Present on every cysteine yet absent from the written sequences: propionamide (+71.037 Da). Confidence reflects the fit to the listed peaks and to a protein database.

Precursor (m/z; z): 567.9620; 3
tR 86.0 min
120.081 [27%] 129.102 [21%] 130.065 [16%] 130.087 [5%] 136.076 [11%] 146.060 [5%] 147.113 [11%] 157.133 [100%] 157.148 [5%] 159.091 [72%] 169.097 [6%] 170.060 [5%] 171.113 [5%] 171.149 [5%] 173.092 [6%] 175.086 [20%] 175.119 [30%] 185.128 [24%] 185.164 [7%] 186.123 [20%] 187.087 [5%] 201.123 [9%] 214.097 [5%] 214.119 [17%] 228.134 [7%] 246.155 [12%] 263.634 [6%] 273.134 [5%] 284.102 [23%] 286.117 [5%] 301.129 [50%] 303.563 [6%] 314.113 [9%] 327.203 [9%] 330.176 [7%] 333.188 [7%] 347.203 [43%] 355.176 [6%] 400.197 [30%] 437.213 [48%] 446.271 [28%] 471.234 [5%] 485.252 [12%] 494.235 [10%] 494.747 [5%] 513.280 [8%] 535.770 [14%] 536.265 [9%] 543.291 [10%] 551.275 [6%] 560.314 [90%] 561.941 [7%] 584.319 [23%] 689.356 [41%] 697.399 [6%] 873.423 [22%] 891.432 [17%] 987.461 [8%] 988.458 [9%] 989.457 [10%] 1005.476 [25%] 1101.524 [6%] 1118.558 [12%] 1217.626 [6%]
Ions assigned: 175.119 -> y1+ +R; 246.155 -> y2+ +A; 347.203 -> y3+ +T; 446.271 -> y4+ +V; 560.314 -> y5+ +N; 689.356 -> y6+ +E; 891.432 -> y7+ +W(+15.99); 1005.476 -> y8+ +N; 1118.558 -> y9+ +I; 1217.626 -> y10+ +V; 185.128 -> b2+ +AI; 485.252 -> b4+ +WN; 584.319 -> b5+ +V; 697.399 -> b6+ +I; 330.176 -> y3-NH3+; 543.291 -> y5-NH3+; 873.423 -> y7-H2O+; 437.213 -> y7-H2O++; 987.461 -> y8-H2O+; 494.235 -> y8-H2O++; 1101.524 -> y9-NH3+; 551.275 -> y9-NH3++; 157.133 -> a2+; 173.092 -> int TA; 186.123 -> int NV-CO; 201.123 -> int VT; 214.119 -> int NV; 228.134 -> int IN; 273.134 -> int WN-CO; 301.129 -> int WN; 327.203 -> int NVI; 400.197 -> int WNV; 513.280 -> int IWNV; 159.091 -> imm. W; 988.458 -> y8-H2O+ isotope; 989.457 -> y8-H2O+ 2nd isotope
Assignment: AIWNVINW(+15.99)ENVTAR, probability 90%
Molecular formula: C77H116N22O22; Monoisotopic mass: 1700.8635 Da; Precursor mass error: +0.4 ppm; Intensity explained: 76%; Bonds covered: 11 of 13; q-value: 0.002; Precursor neutral mass: 1700.864 Da; Order not shown by the fragments: A1-I2, W3-N4

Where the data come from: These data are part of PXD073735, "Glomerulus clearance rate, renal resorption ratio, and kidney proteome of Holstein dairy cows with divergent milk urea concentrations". This one is from Bos taurus. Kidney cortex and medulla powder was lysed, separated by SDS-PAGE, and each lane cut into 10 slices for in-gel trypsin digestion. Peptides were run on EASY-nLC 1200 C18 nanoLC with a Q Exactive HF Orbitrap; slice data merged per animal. Recorded for this sample: strain: German Holstein; material: kidney cortex and medulla; medium: total mixed ration, 15% crude protein. Peptides were generated by digestion with trypsin. The spectra were recorded on Q Exactive HF.